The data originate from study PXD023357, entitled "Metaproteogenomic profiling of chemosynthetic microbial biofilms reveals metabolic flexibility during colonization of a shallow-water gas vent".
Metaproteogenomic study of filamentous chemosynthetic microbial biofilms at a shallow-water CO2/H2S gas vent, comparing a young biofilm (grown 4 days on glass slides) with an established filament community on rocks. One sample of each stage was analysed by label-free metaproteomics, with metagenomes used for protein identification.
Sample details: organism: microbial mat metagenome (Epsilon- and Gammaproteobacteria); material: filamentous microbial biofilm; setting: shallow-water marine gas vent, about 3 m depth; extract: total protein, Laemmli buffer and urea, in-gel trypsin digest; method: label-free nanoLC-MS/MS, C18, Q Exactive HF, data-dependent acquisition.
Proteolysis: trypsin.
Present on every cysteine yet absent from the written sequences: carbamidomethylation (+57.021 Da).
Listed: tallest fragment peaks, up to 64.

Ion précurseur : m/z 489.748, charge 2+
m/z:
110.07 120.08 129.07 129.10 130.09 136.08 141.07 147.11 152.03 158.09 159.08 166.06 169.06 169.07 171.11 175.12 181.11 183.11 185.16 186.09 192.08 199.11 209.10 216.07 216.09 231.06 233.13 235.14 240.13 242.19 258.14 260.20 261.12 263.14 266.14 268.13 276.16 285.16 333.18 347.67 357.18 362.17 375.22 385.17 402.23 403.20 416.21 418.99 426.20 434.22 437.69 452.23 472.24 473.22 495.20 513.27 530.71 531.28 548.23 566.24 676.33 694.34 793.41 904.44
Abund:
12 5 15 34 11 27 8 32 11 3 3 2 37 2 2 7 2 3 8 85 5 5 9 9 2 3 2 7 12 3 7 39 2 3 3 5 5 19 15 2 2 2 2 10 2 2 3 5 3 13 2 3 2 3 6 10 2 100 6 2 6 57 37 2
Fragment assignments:
mz,ion
147.11,y1+ +K
276.16,y2+ +E
333.18,y3+ +G
434.22,y4+ +T
531.28,y5+ +P
266.14,y5++
694.34,y6+ +Y
347.67,y6++
793.41,y7+ +V
186.09,b2+ +GQ
285.16,b3+ +V
129.10,y1-H2O+
130.09,y1-NH3+
258.14,y2-H2O+
416.21,y4-H2O+
209.10,y4-NH3++
513.27,y5-H2O+
676.33,y6-H2O+
904.44,y8-NH3+
452.23,y8-H2O++
169.06,b2-NH3+
268.13,b3-NH3+
158.09,a2+
141.07,internal TG-H2O
159.08,internal TG
171.11,internal PT-CO
199.11,internal PT
233.13,internal YP-CO
235.14,internal VY-CO
261.12,internal YP
263.14,internal VY
362.17,internal YPT
385.17,internal PTGE
136.08,imm. Y
Leading candidate: GQVYPTGEK, very strong
Measured neutral mass: 977.481 Da; Stretches of unproven order: G1-Q2